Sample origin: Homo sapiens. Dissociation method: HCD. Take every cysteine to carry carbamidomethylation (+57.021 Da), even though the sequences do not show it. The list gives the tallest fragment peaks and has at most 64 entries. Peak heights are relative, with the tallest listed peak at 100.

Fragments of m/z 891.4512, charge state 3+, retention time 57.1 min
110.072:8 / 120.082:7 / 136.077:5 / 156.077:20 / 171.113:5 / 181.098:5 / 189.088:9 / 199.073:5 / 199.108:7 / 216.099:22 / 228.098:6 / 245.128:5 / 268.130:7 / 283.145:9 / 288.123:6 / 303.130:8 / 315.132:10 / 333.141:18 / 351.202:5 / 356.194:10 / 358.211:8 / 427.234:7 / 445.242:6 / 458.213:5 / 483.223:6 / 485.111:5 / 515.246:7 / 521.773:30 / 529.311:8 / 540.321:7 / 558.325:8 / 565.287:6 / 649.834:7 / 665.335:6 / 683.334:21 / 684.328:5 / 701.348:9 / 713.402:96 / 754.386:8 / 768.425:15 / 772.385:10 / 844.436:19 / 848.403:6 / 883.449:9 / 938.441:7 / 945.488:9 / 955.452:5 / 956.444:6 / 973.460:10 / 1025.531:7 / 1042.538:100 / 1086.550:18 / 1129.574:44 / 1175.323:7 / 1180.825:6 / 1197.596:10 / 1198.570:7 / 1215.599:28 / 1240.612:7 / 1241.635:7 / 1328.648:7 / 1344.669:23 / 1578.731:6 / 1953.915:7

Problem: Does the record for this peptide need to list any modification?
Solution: No, nothing to report.

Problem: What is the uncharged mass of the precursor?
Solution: It comes to 2671.332 Da, via (m/z − 1.00728) × 3.

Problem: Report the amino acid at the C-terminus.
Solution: H (histidine).

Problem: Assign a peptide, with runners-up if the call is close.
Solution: STGSPASLASNLEISQSPTMPFLSLH
Estimated confidence: very strong

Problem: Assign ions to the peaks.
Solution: 156.077 -> y1 +H | 356.194 -> y3 +SL | 713.402 -> y6 +PFL | 844.436 -> y7 +M | 945.488 -> y8 +T | 1042.538 -> y9 +P | 521.773 -> y9++ | 1129.574 -> y10 +S | 565.287 -> y10++ | 1344.669 -> y12 +SQ | 189.088 -> b2 +ST | 333.141 -> b4 +GS | 701.348 -> b8 | 772.385 -> b9 +A | 973.460 -> b11 +SN | 1086.550 -> b12 +L | 1215.599 -> b13 +E | 1240.612 -> y11-NH3 | 228.098 -> b3-H2O | 315.132 -> b4-H2O | 483.223 -> b6-H2O | 683.334 -> b8-H2O | 754.386 -> b9-H2O | 955.452 -> b11-H2O | 956.444 -> b11-NH3 | 1197.596 -> b13-H2O | 1198.570 -> b13-NH3 | 171.113 -> int. PT-CO | 181.098 -> int. PT-H2O | 199.108 -> int. PT | 216.099 -> int. SQ | 245.128 -> int. PF | 303.130 -> int. SQS | 358.211 -> int. PFL | 445.242 -> int. PFLS | 110.072 -> Imm-H | 120.082 -> Imm-F

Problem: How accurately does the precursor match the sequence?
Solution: Expected m/z 891.4461; deviation +5.8 ppm.

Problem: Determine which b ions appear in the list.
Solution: b2, b4, b8, b9, b11, b12 and b13.

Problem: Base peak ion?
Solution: At m/z 1042.538: y9, corresponding to the last 9 residues (PTMPFLSLH), charge 1+.